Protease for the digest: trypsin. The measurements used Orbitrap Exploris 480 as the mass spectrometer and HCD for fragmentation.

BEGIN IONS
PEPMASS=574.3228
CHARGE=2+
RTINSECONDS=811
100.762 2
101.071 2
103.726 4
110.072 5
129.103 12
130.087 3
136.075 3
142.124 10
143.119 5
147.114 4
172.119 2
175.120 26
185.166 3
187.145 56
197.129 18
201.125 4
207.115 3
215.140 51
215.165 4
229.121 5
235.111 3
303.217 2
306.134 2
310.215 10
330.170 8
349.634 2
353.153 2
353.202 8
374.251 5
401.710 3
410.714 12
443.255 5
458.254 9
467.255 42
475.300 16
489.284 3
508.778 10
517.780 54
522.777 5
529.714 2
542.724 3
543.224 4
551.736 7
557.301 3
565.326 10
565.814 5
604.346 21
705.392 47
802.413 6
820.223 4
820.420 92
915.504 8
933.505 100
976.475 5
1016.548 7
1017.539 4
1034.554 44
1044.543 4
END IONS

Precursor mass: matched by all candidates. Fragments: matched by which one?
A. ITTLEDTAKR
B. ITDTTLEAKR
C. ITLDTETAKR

C. b and y ions that find a matching peak: 9 for A, 9 for B and 15 for C.

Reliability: 99%
Annotated peaks: [(175.120, "y1+"), (187.145, "a2+"), (197.129, "b2-H2O+"), (201.125, "int(LD-CO)"), (215.140, "b2+"), (229.121, "int(LD)"), (303.217, "y2+"), (310.215, "b3-H2O+"), (330.170, "int(TLD)"), (353.202, "y6++"), (374.251, "y3+"), (401.710, "y7-H2O++"), (410.714, "y7++"), (443.255, "b4+"), (458.254, "y8-H2O++"), (467.255, "y8++"), (475.300, "y4+"), (508.778, "y9-H2O++"), (517.780, "y9++"), (565.814, "parent-NH3++"), (604.346, "y5+"), (705.392, "y6+"), (802.413, "y7-H2O+"), (820.420, "y7+"), (915.504, "y8-H2O+"), (933.505, "y8+"), (1016.548, "y9-H2O+"), (1034.554, "y9+")]